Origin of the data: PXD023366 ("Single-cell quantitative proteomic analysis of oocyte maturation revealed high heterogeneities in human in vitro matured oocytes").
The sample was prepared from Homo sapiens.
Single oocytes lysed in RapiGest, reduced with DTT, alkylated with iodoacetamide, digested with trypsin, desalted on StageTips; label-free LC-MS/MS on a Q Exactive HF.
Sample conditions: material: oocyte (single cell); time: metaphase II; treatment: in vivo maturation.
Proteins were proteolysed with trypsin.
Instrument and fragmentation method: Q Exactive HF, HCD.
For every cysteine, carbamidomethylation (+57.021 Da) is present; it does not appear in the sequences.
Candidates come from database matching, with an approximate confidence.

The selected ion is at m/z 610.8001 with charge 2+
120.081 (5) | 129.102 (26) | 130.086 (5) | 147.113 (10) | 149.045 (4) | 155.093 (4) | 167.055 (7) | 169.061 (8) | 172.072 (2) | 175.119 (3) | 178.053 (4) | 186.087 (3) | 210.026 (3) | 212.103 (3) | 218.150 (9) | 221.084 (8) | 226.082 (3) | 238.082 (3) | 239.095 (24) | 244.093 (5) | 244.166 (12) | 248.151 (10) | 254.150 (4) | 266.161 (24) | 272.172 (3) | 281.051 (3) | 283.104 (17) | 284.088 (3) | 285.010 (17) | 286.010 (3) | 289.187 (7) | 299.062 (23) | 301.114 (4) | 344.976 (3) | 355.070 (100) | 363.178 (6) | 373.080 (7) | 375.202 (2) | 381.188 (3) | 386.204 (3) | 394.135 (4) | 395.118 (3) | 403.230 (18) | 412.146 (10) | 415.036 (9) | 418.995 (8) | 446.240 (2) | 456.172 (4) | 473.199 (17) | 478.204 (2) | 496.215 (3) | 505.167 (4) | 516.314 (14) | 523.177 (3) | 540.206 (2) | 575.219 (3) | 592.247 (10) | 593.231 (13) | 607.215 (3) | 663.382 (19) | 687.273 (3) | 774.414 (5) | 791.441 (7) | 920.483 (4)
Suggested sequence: EGNEQFINAAK (prob. 0.99)
Molecular formula: C52H81N15O19 | Theoretical neutral mass: 1219.5833 Da | Precursor error: +1.9 ppm | Intensity explained: 33% | Cleavages seen: 8 of 10 | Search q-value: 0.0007 | Termini: one end was not made by the enzyme | Stretches of unproven order: E1-N3
Matched peaks: y1 147.11, y2 218.15, y3 289.19, y4 403.23, y5 516.31, y6 663.38, y7 791.44, y8 920.48, b3 301.11, y1-H2O 129.10, y1-NH3 130.09, y4-NH3 386.20, y7-NH3 774.41, b2-H2O 169.06, b3-H2O 283.10, b3-NH3 284.09, b4-H2O 412.15, b5-H2O 540.21, b6-H2O 687.27, FIN internal 375.20, FINA internal 446.24, imm F 120.08